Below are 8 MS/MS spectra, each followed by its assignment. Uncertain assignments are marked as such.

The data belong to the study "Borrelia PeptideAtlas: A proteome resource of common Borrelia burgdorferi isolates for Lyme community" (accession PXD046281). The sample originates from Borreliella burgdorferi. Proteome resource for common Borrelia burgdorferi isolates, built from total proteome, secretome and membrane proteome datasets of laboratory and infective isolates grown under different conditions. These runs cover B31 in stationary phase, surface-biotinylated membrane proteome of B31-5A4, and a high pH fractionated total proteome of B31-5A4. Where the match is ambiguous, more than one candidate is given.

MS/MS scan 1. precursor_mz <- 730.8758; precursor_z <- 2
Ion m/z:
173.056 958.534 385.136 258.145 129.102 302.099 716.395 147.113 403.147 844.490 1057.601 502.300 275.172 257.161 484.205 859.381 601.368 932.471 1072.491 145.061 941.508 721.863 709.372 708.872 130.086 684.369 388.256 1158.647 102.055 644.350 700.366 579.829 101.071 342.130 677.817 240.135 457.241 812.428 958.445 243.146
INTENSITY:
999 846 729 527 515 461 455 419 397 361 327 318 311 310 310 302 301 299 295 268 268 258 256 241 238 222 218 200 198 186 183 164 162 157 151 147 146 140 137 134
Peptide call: (+42.01)-EETVNKDVNLQK selected as M+2 [0.99]
Mods: acetylation on the N-terminus; Matched intensity: 53%; Bonds covered: 11 of 11
Peak identities:
147.11  y1
275.17  y2
388.26  y3
502.30  y4
601.37  y5
716.40  y6
844.49  y7
958.53  y8
1057.60  y9
1158.65  y10
579.83  y10^2
644.35  y11^2
129.10  y1-H2O
130.09  y1-NH3
257.16  y2-H2O
258.15  y2-NH3
941.51  y8-NH3
243.15  internal NK
457.24  internal VNKD
101.07  imm(Q)
102.06  imm(E)

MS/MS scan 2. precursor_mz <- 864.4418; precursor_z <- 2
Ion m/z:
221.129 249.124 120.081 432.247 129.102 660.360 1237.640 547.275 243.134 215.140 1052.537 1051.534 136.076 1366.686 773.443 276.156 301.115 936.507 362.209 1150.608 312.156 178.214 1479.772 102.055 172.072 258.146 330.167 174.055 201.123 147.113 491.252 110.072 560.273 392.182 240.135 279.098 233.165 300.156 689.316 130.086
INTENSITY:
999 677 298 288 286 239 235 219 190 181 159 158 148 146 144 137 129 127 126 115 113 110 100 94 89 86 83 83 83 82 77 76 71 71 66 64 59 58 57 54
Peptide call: TFLESVN(+0.98)YIIDGVEK [0.99]
Mods: deamidation on N7; Precursor mass error: +1.5 ppm; Matched intensity: 88%; Bonds covered: 12 of 14
Peak identities:
147.11  y1
276.16  y2
432.25  y4
547.28  y5
660.36  y6
773.44  y7
936.51  y8
1051.53  y9
1150.61  y10
1237.64  y11
1366.69  y12
1479.77  y13
249.12  b2
362.21  b3
491.25  b4
129.10  y1-H2O
130.09  y1-NH3
258.15  y2-H2O
560.27  b5-H2O
221.13  a2
215.14  internal LE-CO
243.13  internal LE
279.10  internal N(+0.98)Y
312.16  internal LES-H2O
330.17  internal LES
392.18  internal N(+0.98)YI
102.06  imm(E)
120.08  imm(F)
136.08  imm(Y)
1052.54  y9+i

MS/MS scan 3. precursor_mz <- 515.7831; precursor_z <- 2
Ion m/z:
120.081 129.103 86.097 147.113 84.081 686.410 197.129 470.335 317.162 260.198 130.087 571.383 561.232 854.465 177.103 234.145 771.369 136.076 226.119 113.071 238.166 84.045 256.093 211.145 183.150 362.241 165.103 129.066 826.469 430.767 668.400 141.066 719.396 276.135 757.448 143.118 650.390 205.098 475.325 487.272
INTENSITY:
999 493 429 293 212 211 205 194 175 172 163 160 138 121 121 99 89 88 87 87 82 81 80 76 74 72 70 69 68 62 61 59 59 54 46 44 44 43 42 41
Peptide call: no peptide assigned

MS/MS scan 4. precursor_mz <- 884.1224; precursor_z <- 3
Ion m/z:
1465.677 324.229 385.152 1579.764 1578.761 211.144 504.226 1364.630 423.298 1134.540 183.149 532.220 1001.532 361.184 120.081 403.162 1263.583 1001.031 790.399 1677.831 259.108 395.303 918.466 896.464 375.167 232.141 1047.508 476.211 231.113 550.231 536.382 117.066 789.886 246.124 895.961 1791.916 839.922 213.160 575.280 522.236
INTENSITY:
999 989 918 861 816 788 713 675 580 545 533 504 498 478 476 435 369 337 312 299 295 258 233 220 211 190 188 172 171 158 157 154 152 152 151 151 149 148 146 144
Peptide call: (-18.01)-EFGSFVPILVLTTESEQSKVDEGR selected as M+1 [0.99]
Mods: cyclisation to pyroglutamate on the N-terminus; Matched intensity: 90%; Bonds covered: 18 of 23
Peak identities:
232.14  y2
361.18  y3
476.21  y4
575.28  y5
790.40  y7
918.47  y8
1047.51  y9
1134.54  y10
1263.58  y11
1364.63  y12
1465.68  y13
1578.76  y14
789.89  y14^2
1677.83  y15
895.96  y16^2
1001.03  y18^2
259.11  b2
403.16  b4
550.23  b5
385.15  b4-H2O
532.22  b5-H2O
231.11  a2
375.17  a4
522.24  a5
183.15  internal PI-CO
211.14  internal PI
213.16  internal LV
324.23  internal PIL
423.30  internal VPIL
536.38  internal PILVL
120.08  imm(F)
896.46  y16^2+i
1001.53  y18^2+i
1579.76  y14+i

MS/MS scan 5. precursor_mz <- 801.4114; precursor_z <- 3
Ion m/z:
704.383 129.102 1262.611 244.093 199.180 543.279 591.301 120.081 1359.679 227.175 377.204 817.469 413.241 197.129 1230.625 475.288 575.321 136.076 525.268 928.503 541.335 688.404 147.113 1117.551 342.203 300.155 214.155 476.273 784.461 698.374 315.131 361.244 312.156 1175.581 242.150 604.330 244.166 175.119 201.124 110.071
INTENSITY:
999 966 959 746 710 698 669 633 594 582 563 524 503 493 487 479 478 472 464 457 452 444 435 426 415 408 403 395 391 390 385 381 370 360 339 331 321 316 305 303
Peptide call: unidentified

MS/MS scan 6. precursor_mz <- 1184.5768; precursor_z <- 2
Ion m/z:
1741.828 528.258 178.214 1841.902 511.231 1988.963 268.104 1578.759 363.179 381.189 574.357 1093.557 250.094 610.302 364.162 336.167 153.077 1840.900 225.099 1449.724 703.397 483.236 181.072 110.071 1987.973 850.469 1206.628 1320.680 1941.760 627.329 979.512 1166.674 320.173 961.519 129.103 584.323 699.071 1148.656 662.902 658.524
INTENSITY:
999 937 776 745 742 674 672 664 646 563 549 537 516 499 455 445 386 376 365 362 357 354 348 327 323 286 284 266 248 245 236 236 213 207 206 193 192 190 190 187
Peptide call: (+42.01)-HSIFVYEENINEFESNLLK selected as M+1 [0.99]
Mods: acetylation on the N-terminus; Matched intensity: 42%; Bonds covered: 12 of 18
Peak identities:
574.36  y5
703.40  y6
850.47  y7
979.51  y8
1093.56  y9
1206.63  y10
1320.68  y11
1449.72  y12
1578.76  y13
1741.83  y14
1840.90  y15
1987.97  y16
129.10  y1-H2O
110.07  imm(H)
1841.90  y15+i
1988.96  y16+i

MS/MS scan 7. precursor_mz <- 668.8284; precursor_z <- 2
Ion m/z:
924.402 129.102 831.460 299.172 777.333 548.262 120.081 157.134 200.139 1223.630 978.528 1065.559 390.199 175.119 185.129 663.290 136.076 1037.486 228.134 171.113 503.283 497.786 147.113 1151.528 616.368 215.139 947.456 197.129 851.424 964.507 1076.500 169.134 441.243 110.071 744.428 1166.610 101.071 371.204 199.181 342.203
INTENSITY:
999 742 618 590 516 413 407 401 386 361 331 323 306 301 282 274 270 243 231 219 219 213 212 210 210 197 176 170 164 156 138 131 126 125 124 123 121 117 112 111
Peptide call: AINIFNN(+0.98)GNMAR selected as M+1 [0.98]
Mods: deamidation on N7; Matched intensity: 46%; Bonds covered: 7 of 11
Peak identities:
175.12  y1
548.26  y5
663.29  y6
777.33  y7
924.40  y8
1037.49  y9
1151.53  y10
185.13  b2
299.17  b3
157.13  a2
200.14  internal IN-CO
228.13  internal IN
120.08  imm(F)

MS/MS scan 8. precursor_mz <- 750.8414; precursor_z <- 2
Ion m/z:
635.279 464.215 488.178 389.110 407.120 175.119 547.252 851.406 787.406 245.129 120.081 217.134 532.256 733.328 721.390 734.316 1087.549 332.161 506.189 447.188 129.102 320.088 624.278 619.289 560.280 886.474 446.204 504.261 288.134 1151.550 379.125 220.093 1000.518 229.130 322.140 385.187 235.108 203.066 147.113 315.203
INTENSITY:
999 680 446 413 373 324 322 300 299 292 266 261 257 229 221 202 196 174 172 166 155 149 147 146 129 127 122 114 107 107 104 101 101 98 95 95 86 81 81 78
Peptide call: not identified